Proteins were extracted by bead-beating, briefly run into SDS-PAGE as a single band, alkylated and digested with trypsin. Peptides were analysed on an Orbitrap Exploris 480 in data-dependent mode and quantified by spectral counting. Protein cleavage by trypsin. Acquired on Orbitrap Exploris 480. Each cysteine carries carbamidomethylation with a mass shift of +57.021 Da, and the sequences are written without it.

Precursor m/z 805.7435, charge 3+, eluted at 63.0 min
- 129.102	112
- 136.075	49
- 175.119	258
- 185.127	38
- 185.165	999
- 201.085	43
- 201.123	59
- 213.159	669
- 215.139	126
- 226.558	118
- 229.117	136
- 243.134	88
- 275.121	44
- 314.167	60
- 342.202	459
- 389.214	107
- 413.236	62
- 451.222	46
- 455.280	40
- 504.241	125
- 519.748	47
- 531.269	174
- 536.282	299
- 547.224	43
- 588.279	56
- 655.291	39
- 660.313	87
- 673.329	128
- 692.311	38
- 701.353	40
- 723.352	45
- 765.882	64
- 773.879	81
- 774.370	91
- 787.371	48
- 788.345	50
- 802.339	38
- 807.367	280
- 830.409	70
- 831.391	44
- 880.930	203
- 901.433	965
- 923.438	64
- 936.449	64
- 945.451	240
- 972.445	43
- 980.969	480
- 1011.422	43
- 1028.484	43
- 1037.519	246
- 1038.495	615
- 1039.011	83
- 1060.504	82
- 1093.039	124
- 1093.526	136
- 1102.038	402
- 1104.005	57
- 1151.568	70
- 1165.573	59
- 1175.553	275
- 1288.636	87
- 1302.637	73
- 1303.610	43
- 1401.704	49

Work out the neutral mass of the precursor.
First m/z − 1.00728, then × 3: 2414.209 Da.

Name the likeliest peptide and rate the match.
1. IVELAETEELLHHPMHPYTR: firm

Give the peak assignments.
175.119: y1, 536.282: y4, 901.433: y7, 451.222: y7++, 1038.495: y8, 519.748: y8++, 1175.553: y9, 588.279: y9++, 1288.636: y10, 765.882: y12++, 830.409: y13++, 880.930: y14++, 945.451: y15++, 980.969: y16++, 1037.519: y17++, 1102.038: y18++, 1151.568: y19++, 213.159: b2, 342.202: b3, 455.280: b4, 936.449: y15-H2O++, 1093.526: y18-NH3++, 185.165: a2, 185.127: internal LA, 201.085: internal AE, 201.123: internal VE-CO, 215.139: internal EL-CO, 229.117: internal VE, 243.134: internal EL, 413.236: internal VELA, 136.075: imm Y

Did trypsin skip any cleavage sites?
Missed cleavages: none.